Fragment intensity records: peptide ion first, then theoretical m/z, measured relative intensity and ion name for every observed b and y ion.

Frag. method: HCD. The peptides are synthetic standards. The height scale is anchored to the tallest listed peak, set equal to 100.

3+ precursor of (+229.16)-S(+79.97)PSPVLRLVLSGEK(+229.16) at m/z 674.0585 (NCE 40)
253.163 10 y2²⁺
325.190 2 y4²⁺
376.276 24 y1
397.169 47 b1
505.318 5 y2
523.784 3 b7²⁺
562.340 17 y3
565.858 2 y8²⁺
580.326 2 b8²⁺
581.253 2 b3
622.400 4 y9²⁺
629.860 3 b9²⁺
649.372 32 y4
671.935 2 y10²⁺
720.461 27 y11²⁺
762.456 26 y5
763.977 5 y12²⁺
777.375 10 b5
812.503 100 y13²⁺
822.950 3 b13²⁺
861.524 11 y6
974.608 9 y7

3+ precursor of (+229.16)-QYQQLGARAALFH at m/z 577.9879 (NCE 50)
120.081 35 F immonium
156.077 100 y1
303.145 6 y2
358.229 40 b1
521.292 14 b2
587.830 5 b8²⁺
623.349 2 b9²⁺
649.351 11 b3
777.409 7 b4
890.493 2 b5
947.515 2 b6
1018.552 1 b7
1245.690 2 b9

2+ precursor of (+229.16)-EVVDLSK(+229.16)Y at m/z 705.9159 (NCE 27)
359.213 54 b1
458.281 47 b2
539.339 8 y2
557.350 25 b3
615.379 76 b7²⁺
626.371 27 y3
672.377 100 b4
739.455 91 y4
785.461 17 b5
854.482 29 y5
872.493 9 b6
953.551 28 y6
1052.619 24 y7

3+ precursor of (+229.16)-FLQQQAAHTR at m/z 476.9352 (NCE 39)
175.119 26 y1
207.116 16 y3²⁺
242.635 7 y4²⁺
276.167 24 y2
278.154 3 y5²⁺
377.239 100 b1
413.226 25 y3
484.263 35 y4
490.323 85 b2
555.300 42 y5
618.381 40 b3
683.358 13 y6
746.440 9 b4
811.417 4 y7
874.498 2 b5

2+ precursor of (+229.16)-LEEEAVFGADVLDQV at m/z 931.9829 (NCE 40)
118.086 2 y1
246.145 4 y2
343.254 13 b1
361.172 1 y3
472.297 14 b2
601.339 17 b3
730.382 58 b4
801.419 100 b5
900.488 70 b6
1047.556 10 b7
1104.578 8 b8
1175.615 3 b9
1290.641 19 b10

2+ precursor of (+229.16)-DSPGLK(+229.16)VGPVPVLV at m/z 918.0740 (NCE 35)
231.170 9 y2
345.197 14 b1
427.292 15 y4
432.229 10 b2
578.361 16 b7²⁺
586.303 2 b4
606.871 34 b8²⁺
625.426 1 y10²⁺
655.398 15 b9²⁺
699.387 4 b5
704.932 100 b10²⁺
753.458 7 b11²⁺
802.992 36 b12²⁺
859.534 12 b13²⁺
1056.645 7 b6
1136.760 1 y9
1155.714 5 b7
1212.735 3 b8
1403.919 1 y12
1408.856 6 b10
1490.951 1 y13